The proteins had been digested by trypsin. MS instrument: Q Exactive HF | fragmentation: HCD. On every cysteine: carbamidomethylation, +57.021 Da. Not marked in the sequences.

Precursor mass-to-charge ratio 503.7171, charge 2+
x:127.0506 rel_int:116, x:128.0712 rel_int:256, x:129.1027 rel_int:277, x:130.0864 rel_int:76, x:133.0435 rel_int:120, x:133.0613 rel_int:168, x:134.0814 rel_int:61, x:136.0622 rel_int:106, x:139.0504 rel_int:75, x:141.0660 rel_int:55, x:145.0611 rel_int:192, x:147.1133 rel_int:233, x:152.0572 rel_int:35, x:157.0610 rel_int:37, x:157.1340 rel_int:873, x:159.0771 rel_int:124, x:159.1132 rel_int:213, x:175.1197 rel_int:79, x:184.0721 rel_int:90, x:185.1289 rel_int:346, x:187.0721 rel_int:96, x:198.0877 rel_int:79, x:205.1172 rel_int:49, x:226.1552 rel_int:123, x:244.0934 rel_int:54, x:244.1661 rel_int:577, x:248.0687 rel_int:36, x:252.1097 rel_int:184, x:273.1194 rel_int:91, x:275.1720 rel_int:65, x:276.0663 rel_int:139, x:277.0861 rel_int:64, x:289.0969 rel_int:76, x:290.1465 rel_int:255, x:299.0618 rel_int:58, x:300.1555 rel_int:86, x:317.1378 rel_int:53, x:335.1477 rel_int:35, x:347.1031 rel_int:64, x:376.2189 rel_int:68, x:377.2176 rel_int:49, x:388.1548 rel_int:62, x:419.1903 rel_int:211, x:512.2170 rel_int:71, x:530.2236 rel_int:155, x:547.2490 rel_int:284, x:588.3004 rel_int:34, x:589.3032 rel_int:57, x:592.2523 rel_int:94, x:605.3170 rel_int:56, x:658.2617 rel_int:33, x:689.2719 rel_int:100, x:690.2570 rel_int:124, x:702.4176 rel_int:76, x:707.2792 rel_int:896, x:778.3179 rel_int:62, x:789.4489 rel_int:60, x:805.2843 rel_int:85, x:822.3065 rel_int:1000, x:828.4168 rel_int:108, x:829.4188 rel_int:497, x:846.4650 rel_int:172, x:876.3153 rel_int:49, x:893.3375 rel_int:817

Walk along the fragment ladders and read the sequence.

The neutral mass calculated from the precursor m/z 503.7171 and charge 2+ is 1005.420 Da.

y ladder, starting at 19.018 for water plus a proton, read from the C-terminus:
y2 290.1465: +271.1287 = tentatively D + R, order unknown
y3 419.1903: +129.0438 = E
y4 547.2490: +128.0587 = Q
y5 707.2792: +160.0302 = C(+57.02)
y6 822.3065: +115.0273 = D
y7 893.3375: +71.0310 = A
The whole peptide (MH+) lies 113.09 above the last y ion, matching L/I

b series from the N-terminal end, starting value H+ (1.007):
b2 185.1289: +184.1216 = tentatively A + L/I, order unknown
b3 300.1555: +115.0266 = D

The steps fix LADCQE[271.1287], where a mass stands for residues that they leave open. L stands for leucine or isoleucine, which have the same mass.

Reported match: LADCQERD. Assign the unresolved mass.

RD weighs 271.128, for the gap of 271.1287.
Peptide mass: 1005.419 Da (calculated).

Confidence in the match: high, 99%
Fragment ions: immonium C(cam) 133.0435, a2 157.1340, int AD-28 159.0771, b2 185.1289, int AD 187.0721, int DC-28 248.0687, y2-17 273.1194, int DC 276.0663, int CQ 289.0969, y2 290.1465, b3 300.1555, int ADC 347.1031, y3 419.1903, y4-17 530.2236, y4 547.2490, y5-18 689.2719, y5-17 690.2570, y5 707.2792, y6-17 805.2843, y6 822.3065, y7-17 876.3153, y7 893.3375